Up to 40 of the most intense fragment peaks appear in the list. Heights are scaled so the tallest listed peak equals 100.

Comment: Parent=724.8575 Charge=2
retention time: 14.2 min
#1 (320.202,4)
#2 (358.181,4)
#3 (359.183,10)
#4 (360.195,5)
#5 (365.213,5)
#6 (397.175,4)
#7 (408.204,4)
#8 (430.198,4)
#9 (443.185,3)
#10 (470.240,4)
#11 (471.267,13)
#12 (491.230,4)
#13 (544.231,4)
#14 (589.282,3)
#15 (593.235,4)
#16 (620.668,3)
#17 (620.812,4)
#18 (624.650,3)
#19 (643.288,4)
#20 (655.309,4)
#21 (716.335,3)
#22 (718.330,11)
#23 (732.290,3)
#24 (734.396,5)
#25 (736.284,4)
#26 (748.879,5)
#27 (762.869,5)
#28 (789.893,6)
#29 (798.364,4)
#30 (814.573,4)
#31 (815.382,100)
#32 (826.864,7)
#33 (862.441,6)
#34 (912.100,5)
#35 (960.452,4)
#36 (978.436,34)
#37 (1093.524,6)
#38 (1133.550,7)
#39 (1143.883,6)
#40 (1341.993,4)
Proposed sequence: (-17.03)-QVFLYPETDEPK
Posterior probability: 0.90
Modifications: cyclisation to pyroglutamate on the N-terminus
Formula: C68H97N13O22
Theoretical neutral mass: 1447.6871 Da
Precursor mass error: +9.2 ppm
Matched intensity: 54%
Bond coverage: 5 of 11
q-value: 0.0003
Fragment assignments: 358.181 b3, 471.267 b4, 589.282 y5, 716.335 precursor-17^2, 718.330 y6, 798.364 y7-17, 815.382 y7, 960.452 y8-18, 978.436 y8

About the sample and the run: The proteins were cleaved with trypsin.